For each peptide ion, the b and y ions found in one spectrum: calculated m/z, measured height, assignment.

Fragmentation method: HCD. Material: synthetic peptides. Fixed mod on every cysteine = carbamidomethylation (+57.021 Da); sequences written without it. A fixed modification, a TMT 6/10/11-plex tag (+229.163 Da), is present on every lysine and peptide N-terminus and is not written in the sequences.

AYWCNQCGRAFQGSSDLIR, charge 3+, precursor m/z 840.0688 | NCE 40
175.12 = 100 y1
288.20 = 11 y2
301.21 = 46 b1
401.29 = 73 y3
464.27 = 43 b2
516.31 = 6 y4
603.35 = 8 y5
650.35 = 28 b3
690.38 = 8 y6
713.32 = 8 b9^2
747.40 = 20 y7
748.84 = 4 b10^2
810.38 = 22 b4
875.46 = 12 y8
924.42 = 14 b5
934.93 = 6 y16^2
958.43 = 4 b14^2
1022.53 = 17 y9
1027.97 = 5 y17^2
1052.48 = 11 b6
1059.46 = 43 b16^2
1093.56 = 23 y10
1109.50 = 6 y18^2
1172.54 = 8 b18^2

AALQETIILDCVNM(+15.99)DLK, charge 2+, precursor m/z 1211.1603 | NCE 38
301.21 = 55 b1
372.24 = 89 b2
376.28 = 56 y1
485.33 = 65 b3
489.36 = 100 y2
604.39 = 22 y3
613.39 = 55 b4
742.43 = 63 b5
751.42 = 3 y4
843.48 = 80 b6
865.47 = 4 y5
956.56 = 60 b7
964.53 = 1 y6
1069.65 = 46 b8
1124.56 = 5 y7
1182.73 = 13 b9
1239.59 = 3 y8
1297.76 = 21 b10
1352.68 = 3 y9
1457.79 = 5 b11
1556.86 = 2 b12
1670.90 = 2 b13

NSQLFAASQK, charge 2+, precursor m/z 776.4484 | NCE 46
344.21 = 64 b1
376.28 = 30 y1
431.25 = 57 b2
504.33 = 11 y2
559.30 = 100 b3
591.37 = 15 y3
662.40 = 10 y4
672.39 = 44 b4
733.44 = 8 y5
819.46 = 23 b5
880.51 = 4 y6
890.49 = 9 b6
961.53 = 2 b7
993.59 = 1 y7

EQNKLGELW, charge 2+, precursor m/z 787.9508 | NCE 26
205.10 = 2 y1
318.18 = 2 y2
359.21 = 11 b1
479.79 = 9 b4^2
487.27 = 5 b2
536.33 = 19 b5^2
564.84 = 9 b6^2
601.31 = 5 b3
629.36 = 90 b7^2
685.91 = 100 b8^2
958.57 = 5 b4
974.59 = 6 y6
1071.66 = 3 b5
1088.63 = 5 y7
1216.69 = 9 y8
1257.72 = 4 b7

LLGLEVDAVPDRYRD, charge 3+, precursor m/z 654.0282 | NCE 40
134.04 = 2 y1
290.15 = 4 y2
305.16 = 50 y4^2
343.25 = 39 b1
411.20 = 27 y6^2
453.21 = 6 y3
456.34 = 24 b2
460.73 = 6 y7^2
496.25 = 100 y8^2
513.36 = 53 b3
553.76 = 4 y9^2
603.30 = 10 y10^2
609.31 = 10 y4
626.44 = 54 b4
752.87 = 8 y13^2
755.49 = 77 b5
809.42 = 13 y14^2
821.39 = 11 y6
835.97 = 5 b13^2
854.55 = 8 b6
969.58 = 59 b7
991.50 = 6 y8
1040.62 = 15 b8
1139.69 = 3 b9
1351.77 = 3 b11

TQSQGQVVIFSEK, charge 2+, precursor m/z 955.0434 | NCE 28
331.22 = 27 b1
376.28 = 80 y1
459.28 = 39 b2
505.32 = 33 y2
546.31 = 23 b3
592.35 = 50 y3
674.37 = 55 b4
731.39 = 18 b5
739.42 = 100 y4
789.94 = 9 y12^2
852.50 = 63 y5
859.45 = 47 b6
951.57 = 63 y6
958.52 = 67 b7
1050.64 = 26 y7
1057.58 = 75 b8
1170.67 = 64 b9
1178.70 = 8 y8
1235.72 = 35 y9
1317.74 = 40 b10
1363.78 = 18 y10
1404.77 = 9 b11
1450.81 = 25 y11
1533.81 = 18 b12